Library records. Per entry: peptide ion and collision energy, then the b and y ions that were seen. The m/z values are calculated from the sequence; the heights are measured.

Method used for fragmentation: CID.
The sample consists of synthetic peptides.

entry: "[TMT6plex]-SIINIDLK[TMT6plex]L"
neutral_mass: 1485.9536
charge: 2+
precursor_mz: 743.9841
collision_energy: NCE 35
mz: [317.202, 430.286, 489.360, 529.345, 543.370, 585.887, 602.444, 657.413, 678.437, 717.471, 770.497, 830.555, 885.524, 944.598, 998.608, 1057.682, 1170.766]
abundance: [18, 26, 20, 1, 25, 5, 100, 29, 72, 31, 17, 12, 97, 36, 11, 29, 11]
label: ["b(1)", "b(2)", "y(2)", "y(7)++", "b(3)", "y(8)++", "y(3)", "b(4)", "b(8)++", "y(4)", "b(5)", "y(5)", "b(6)", "y(6)", "b(7)", "y(7)", "y(8)"]

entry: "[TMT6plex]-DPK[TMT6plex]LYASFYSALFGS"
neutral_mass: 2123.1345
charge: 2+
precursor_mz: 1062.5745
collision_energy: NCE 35
mz: [345.197, 617.366, 690.900, 744.356, 772.432, 799.508, 815.948, 841.953, 851.466, 890.480, 891.425, 908.008, 912.592, 978.457, 981.542, 1010.053, 1075.655, 1146.692, 1212.557, 1233.724, 1380.793, 1543.856, 1630.888, 1779.952]
abundance: [12, 6, 12, 1, 19, 3, 30, 2, 76, 2, 1, 100, 5, 2, 80, 23, 4, 4, 1, 3, 4, 3, 1, 16]
label: ["b(1)", "b(7)++", "b(8)++", "y(7)", "b(9)++", "b(3)", "b(10)++", "y(13)++", "b(11)++", "y(14)++", "y(8)", "b(12)++", "b(4)", "y(9)", "b(13)++", "b(14)++", "b(5)", "b(6)", "y(11)", "b(7)", "b(8)", "b(9)", "b(10)", "y(14)"]

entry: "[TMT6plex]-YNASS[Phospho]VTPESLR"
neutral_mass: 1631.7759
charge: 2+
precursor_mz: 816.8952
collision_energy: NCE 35
mz: [288.203, 351.693, 375.235, 393.234, 401.227, 484.726, 504.278, 507.276, 528.242, 563.761, 578.314, 601.330, 620.782, 665.346, 702.378, 801.446, 832.344, 931.412, 968.445, 1032.460, 1055.477, 1126.514, 1129.513, 1240.557, 1258.555, 1345.587, 1458.672]
abundance: [4, 1, 32, 13, 2, 2, 4, 11, 2, 2, 18, 100, 4, 15, 51, 57, 4, 2, 7, 8, 4, 5, 4, 6, 13, 2, 5]
label: ["y(2)", "y(6)++", "y(3)", "b(1)", "y(7)++", "y(8)++", "y(4)", "b(2)", "y(9)++", "y(10)++", "b(3)", "y(5)", "y(11)++", "b(4)", "y(6)", "y(7)", "b(5)", "b(6)", "y(8)", "b(7)", "y(9)", "y(10)", "b(8)", "y(11)", "b(9)", "b(10)", "b(11)"]

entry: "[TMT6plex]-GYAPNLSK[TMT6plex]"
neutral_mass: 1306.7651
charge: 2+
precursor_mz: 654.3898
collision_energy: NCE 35
mz: [287.192, 376.276, 394.247, 450.255, 463.308, 521.292, 576.392, 618.345, 690.435, 732.388, 787.488, 845.472, 858.525, 932.504, 1021.588]
abundance: [11, 16, 1, 48, 23, 72, 16, 4, 6, 9, 100, 13, 32, 10, 8]
label: ["b(1)", "y(1)", "y(5)++", "b(2)", "y(2)", "b(3)", "y(3)", "b(4)", "y(4)", "b(5)", "y(5)", "b(6)", "y(6)", "b(7)", "y(7)"]

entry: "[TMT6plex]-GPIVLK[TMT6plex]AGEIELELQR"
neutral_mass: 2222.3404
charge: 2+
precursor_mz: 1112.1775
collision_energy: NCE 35
mz: [384.244, 416.262, 497.328, 515.282, 543.793, 545.304, 596.397, 597.902, 658.388, 662.424, 709.481, 718.966, 757.941, 783.487, 787.431, 814.483, 840.029, 864.017, 900.515, 904.550, 920.559, 961.092, 969.085, 1025.122, 1029.557, 1066.739, 1086.579]
abundance: [2, 23, 36, 2, 1, 8, 55, 11, 58, 19, 36, 13, 9, 36, 19, 14, 32, 24, 62, 74, 2, 28, 100, 47, 12, 78, 63]
label: ["b(2)", "y(3)", "b(3)", "y(8)++", "y(9)++", "y(4)", "b(4)", "b(8)++", "y(5)", "b(9)++", "b(5)", "b(10)++", "y(11)++", "b(11)++", "y(6)", "y(12)++", "b(12)++", "y(13)++", "y(7)", "b(13)++", "y(14)++", "b(14)++", "y(15)++", "b(15)++", "y(8)", "b(6)", "y(9)"]

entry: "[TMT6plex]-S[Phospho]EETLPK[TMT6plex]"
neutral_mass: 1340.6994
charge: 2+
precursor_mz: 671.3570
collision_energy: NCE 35
mz: [376.276, 397.169, 473.328, 526.211, 586.413, 655.254, 687.460, 756.301, 816.503, 869.385, 945.545, 966.438]
abundance: [21, 9, 100, 4, 19, 17, 18, 2, 12, 15, 15, 3]
label: ["y(1)", "b(1)", "y(2)", "b(2)", "y(3)", "b(3)", "y(4)", "b(4)", "y(5)", "b(5)", "y(6)", "b(6)"]

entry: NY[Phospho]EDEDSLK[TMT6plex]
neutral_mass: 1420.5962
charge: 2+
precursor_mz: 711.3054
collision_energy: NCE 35
mz: [358.080, 376.276, 487.122, 489.360, 576.392, 602.149, 654.284, 691.419, 731.192, 820.461, 846.219, 933.251, 935.488, 1046.335, 1064.531]
abundance: [31, 100, 26, 38, 54, 19, 9, 50, 17, 20, 34, 14, 40, 33, 44]
label: ["b(2)", "y(1)", "b(3)", "y(2)", "y(3)", "b(4)", "y(8)++", "y(4)", "b(5)", "y(5)", "b(6)", "b(7)", "y(6)", "b(8)", "y(7)"]

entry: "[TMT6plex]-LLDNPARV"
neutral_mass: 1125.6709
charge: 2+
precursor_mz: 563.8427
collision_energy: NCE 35
mz: [343.254, 442.277, 456.338, 505.303, 556.320, 571.365, 671.347, 685.408, 784.431, 853.498]
abundance: [13, 8, 12, 29, 96, 100, 6, 25, 12, 8]
label: ["b(1)", "y(4)", "b(2)", "b(7)++", "y(5)", "b(3)", "y(6)", "b(4)", "y(7)", "b(6)"]

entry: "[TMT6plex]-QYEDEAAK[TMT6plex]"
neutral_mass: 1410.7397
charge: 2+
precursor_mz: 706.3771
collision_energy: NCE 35
mz: [358.229, 376.276, 381.713, 446.235, 447.313, 518.350, 521.292, 647.393, 650.335, 762.419, 765.362, 891.462, 894.404, 965.441, 1036.479, 1054.525]
abundance: [30, 25, 1, 2, 17, 30, 18, 91, 38, 32, 100, 21, 22, 19, 17, 62]
label: ["b(1)", "y(1)", "y(5)++", "y(6)++", "y(2)", "y(3)", "b(2)", "y(4)", "b(3)", "y(5)", "b(4)", "y(6)", "b(5)", "b(6)", "b(7)", "y(7)"]

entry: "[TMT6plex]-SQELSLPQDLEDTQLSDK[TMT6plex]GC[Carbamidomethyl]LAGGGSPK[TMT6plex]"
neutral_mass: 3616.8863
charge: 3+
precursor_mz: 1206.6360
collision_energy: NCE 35
mz: [376.276, 401.735, 445.261, 458.277, 473.328, 560.361, 566.803, 574.303, 617.382, 674.403, 687.387, 731.425, 745.432, 774.419, 802.462, 802.945, 846.461, 887.504, 903.003, 915.546, 967.032, 984.556, 1017.556, 1075.577, 1112.615, 1132.598, 1139.591, 1196.133, 1227.642, 1243.655, 1253.647, 1272.166, 1340.726, 1352.181, 1366.202, 1408.723, 1422.744, 1444.242, 1466.260, 1469.769, 1472.752, 1489.856, 1501.263, 1522.802, 1529.774, 1573.290, 1584.795, 1587.324, 1604.883, 1621.816, 1651.353, 1685.843, 1691.915, 1804.999, 1813.902, 1926.986, 1933.058]
abundance: [6, 1, 3, 1, 18, 3, 1, 14, 2, 3, 22, 16, 59, 30, 15, 5, 6, 38, 9, 6, 7, 2, 64, 20, 11, 17, 9, 10, 17, 7, 4, 2, 7, 6, 100, 13, 11, 14, 25, 8, 10, 10, 11, 6, 4, 12, 18, 2, 3, 3, 5, 6, 7, 2, 2, 7, 2]
label: ["y(1)", "y(7)++", "b(2)", "y(8)++", "y(2)", "y(3)", "y(10)++", "b(3)", "y(4)", "y(5)", "b(4)", "y(6)", "y(11)++", "b(5)", "y(7)", "y(12)++", "y(13)++", "b(6)", "y(14)++", "y(8)", "y(15)++", "b(7)", "y(16)++", "y(9)", "b(8)", "y(10)", "y(18)++", "y(19)++", "b(9)", "b(18)++", "y(20)++", "b(19)++", "b(10)", "b(20)++", "y(22)++", "b(21)++", "y(23)++", "b(22)++", "y(24)++", "b(11)", "b(23)++", "y(11)", "b(24)++", "y(25)++", "b(25)++", "b(26)++", "b(12)", "y(26)++", "y(12)", "b(27)++", "y(27)++", "b(13)", "y(13)", "y(14)", "b(14)", "b(15)", "y(15)"]

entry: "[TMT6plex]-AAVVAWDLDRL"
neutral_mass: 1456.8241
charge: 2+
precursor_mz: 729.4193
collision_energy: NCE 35
mz: [288.203, 301.207, 372.244, 403.230, 444.732, 471.313, 516.314, 570.381, 631.341, 641.418, 663.872, 817.420, 827.498, 888.457, 942.525, 987.526, 1055.609, 1086.594, 1157.631, 1170.636]
abundance: [39, 18, 27, 15, 3, 44, 86, 38, 7, 46, 49, 13, 13, 27, 100, 30, 7, 13, 18, 40]
label: ["y(2)", "b(1)", "b(2)", "y(3)", "y(7)++", "b(3)", "y(4)", "b(4)", "y(5)", "b(5)", "b(10)++", "y(6)", "b(6)", "y(7)", "b(7)", "y(8)", "b(8)", "y(9)", "y(10)", "b(9)"]

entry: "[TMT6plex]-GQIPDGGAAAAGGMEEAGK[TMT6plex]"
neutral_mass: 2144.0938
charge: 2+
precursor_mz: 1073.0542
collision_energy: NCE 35
mz: [376.276, 415.250, 433.297, 504.334, 528.334, 625.387, 633.377, 740.414, 762.419, 797.435, 809.391, 854.457, 865.933, 893.460, 925.494, 950.481, 996.531, 1007.503, 1078.540, 1138.605, 1149.577, 1195.627, 1220.614, 1252.648, 1291.651, 1348.673, 1383.689, 1405.694, 1512.731, 1520.721, 1617.774, 1641.774, 1712.811, 1730.858, 1769.833]
abundance: [5, 36, 7, 14, 47, 2, 12, 99, 9, 4, 4, 6, 2, 4, 14, 11, 22, 33, 8, 16, 17, 6, 13, 3, 6, 5, 6, 100, 7, 2, 59, 9, 5, 3, 3]
label: ["y(1)", "b(2)", "y(2)", "y(3)", "b(3)", "b(4)", "y(4)", "b(5)", "y(5)", "b(6)", "y(16)++", "b(7)", "y(17)++", "y(6)", "b(8)", "y(7)", "b(9)", "y(8)", "y(9)", "b(11)", "y(10)", "b(12)", "y(11)", "b(13)", "y(12)", "y(13)", "b(14)", "y(14)", "b(15)", "y(15)", "y(16)", "b(16)", "b(17)", "y(17)", "b(18)"]

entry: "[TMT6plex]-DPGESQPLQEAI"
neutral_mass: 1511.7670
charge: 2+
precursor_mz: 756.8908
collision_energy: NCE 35
mz: [332.182, 345.197, 442.250, 460.240, 499.271, 628.314, 670.377, 715.346, 798.436, 843.405, 885.468, 1053.541, 1168.584, 1181.600, 1310.643]
abundance: [2, 17, 2, 2, 1, 15, 64, 7, 4, 100, 7, 17, 16, 11, 1]
label: ["y(3)", "b(1)", "b(2)", "y(4)", "b(3)", "b(4)", "y(6)", "b(5)", "y(7)", "b(6)", "y(8)", "b(8)", "y(11)", "b(9)", "b(10)"]